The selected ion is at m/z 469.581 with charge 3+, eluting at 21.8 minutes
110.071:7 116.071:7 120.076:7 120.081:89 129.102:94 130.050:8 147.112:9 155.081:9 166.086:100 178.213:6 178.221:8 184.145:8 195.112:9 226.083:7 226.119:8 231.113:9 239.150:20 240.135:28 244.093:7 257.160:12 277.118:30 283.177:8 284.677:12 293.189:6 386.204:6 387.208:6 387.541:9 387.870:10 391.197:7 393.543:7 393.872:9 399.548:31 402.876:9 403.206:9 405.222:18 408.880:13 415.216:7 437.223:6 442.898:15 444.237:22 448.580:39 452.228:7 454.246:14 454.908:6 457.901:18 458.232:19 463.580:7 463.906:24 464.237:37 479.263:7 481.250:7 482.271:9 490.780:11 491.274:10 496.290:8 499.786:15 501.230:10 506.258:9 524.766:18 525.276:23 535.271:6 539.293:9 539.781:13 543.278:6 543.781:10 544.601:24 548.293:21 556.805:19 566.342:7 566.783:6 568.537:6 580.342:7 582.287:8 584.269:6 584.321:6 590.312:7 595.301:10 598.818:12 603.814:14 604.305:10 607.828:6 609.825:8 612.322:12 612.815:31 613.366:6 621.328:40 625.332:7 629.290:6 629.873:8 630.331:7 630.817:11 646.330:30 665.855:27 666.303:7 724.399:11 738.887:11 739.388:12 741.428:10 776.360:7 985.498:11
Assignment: KQKEVQKENEF
Probability: 0.99
Formula: C61H99N17O21 | Explained intensity: 40% | Bonds covered: 6 of 10 | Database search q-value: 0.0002 | Source protein: Macoilin (MACO1, Q8N5G2) | Location: 182-192 | Precursor neutral mass: 1405.721 Da | Order not shown by the fragments: K1-Q2, K3-V5, K7-E8
Ions assigned:
mz,ion
120.081,b2-H2O^2+
166.086,y1
239.150,b2-H2O
240.135,b2-NH3
257.160,b2
277.118,y2-H2O
386.204,internal QKE
463.580,p-H2O^3+
463.906,p-NH3^3+
464.237,p-NH3^3+ isotope
490.780,b8-H2O^2+
491.274,b8-NH3^2+
496.290,b4-H2O
499.786,b8^2+
501.230,internal KENE
548.293,b9-NH3^2+
556.805,b9^2+
566.783,y9-H2O^2+
612.322,b10-H2O^2+
612.815,b10-NH3^2+
613.366,b5
621.328,b10^2+
630.817,y10-H2O^2+
666.303,y5
724.399,b6-NH3
741.428,b6
776.360,y6-H2O

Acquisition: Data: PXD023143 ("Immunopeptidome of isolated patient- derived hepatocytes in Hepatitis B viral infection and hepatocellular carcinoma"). Source species: Homo sapiens. No protease digestion was performed before the peptides were measured. The instrument was Orbitrap Fusion Lumos, and the fragmentation method was HCD.